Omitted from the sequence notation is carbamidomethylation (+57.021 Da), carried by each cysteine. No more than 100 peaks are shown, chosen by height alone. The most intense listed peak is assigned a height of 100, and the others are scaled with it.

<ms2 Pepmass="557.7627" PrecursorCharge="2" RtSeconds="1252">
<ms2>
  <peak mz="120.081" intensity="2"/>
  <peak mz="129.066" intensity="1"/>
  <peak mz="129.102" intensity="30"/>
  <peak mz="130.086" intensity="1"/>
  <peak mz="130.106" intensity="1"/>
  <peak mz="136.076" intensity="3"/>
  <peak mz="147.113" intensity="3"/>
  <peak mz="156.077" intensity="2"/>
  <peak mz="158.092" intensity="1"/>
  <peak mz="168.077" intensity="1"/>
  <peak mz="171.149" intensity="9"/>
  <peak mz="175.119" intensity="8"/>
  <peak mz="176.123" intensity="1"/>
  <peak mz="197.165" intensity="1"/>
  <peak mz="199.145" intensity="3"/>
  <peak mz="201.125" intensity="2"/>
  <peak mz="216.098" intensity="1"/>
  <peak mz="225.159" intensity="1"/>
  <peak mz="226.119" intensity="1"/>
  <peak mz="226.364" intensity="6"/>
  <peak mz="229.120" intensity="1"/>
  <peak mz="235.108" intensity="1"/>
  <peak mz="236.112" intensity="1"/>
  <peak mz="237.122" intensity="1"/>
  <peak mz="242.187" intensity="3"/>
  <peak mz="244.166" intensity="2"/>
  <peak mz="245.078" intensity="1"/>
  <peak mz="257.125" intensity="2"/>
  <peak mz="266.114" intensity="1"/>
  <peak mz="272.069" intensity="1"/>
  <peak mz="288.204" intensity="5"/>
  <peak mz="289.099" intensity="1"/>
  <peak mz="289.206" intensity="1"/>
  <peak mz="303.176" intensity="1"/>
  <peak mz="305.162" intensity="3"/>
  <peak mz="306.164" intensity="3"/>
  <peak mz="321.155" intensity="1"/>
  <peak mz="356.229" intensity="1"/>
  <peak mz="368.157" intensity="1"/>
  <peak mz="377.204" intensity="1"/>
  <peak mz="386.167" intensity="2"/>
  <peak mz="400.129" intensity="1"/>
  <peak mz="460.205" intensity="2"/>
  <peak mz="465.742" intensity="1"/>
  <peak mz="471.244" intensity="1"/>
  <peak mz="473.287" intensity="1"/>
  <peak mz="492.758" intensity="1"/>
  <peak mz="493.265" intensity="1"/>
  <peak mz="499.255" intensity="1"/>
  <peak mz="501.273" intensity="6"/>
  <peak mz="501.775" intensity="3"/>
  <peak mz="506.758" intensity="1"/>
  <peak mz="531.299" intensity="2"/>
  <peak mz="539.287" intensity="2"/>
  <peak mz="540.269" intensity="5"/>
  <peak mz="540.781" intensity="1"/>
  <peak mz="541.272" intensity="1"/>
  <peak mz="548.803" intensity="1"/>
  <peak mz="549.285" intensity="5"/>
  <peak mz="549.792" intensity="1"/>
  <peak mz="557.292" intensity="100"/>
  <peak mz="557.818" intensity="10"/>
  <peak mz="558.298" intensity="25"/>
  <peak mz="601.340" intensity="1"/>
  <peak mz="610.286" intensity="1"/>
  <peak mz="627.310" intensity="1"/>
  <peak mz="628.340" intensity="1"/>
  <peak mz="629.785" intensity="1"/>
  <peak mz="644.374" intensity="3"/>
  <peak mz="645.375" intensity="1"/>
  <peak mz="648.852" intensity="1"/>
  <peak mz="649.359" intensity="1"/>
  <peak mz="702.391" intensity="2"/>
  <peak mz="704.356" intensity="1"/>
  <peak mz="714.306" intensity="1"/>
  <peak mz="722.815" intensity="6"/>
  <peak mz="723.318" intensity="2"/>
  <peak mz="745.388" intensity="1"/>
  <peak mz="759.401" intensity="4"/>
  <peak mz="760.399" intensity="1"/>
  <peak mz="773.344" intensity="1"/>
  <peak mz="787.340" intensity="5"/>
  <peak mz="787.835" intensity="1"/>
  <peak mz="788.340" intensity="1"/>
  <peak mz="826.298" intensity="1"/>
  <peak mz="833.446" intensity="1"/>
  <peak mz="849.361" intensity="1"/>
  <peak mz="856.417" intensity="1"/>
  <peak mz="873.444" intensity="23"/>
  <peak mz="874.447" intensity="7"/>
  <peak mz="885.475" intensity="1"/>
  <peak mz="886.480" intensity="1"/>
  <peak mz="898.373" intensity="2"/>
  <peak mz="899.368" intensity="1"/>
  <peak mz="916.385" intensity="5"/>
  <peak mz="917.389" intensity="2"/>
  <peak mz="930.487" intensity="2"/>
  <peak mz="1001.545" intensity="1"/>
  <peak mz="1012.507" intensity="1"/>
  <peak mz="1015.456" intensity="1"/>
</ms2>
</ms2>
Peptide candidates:
#1 VVECQLETH: 99%
Modifications: only the fixed ones; Molecular formula: C46H75N13O17S; Monoisotopic mass: 1113.5125 Da; Source protein: Serine/threonine-protein kinase WNK1 (WNK1, Q9H4A3); Neutral mass: 1113.511 Da
Peak identities:
m/z 171.15: a2
m/z 916.39: y7
m/z 787.34: y6
m/z 199.15: b2
m/z 257.13: y2
m/z 156.08: y1
m/z 917.39: y7 iso1
m/z 898.37: y7-H2O
m/z 386.17: y3
m/z 499.26: y4
m/z 1015.46: y8
m/z 610.29: y5-NH3
m/z 788.34: y6 iso1
m/z 627.31: y5
m/z 368.16: y3-H2O
m/z 899.37: y7-H2O iso1

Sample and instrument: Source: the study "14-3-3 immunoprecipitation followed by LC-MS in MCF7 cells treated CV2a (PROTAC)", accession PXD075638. This sample is of Homo sapiens origin. Sample details: strain: MCF7; material: cells; extract: pan-14-3-3 immunoprecipitation. Peptides were generated by digestion with trypsin. The mass spectrometer used was Orbitrap Exploris 480, with HCD as the fragmentation method.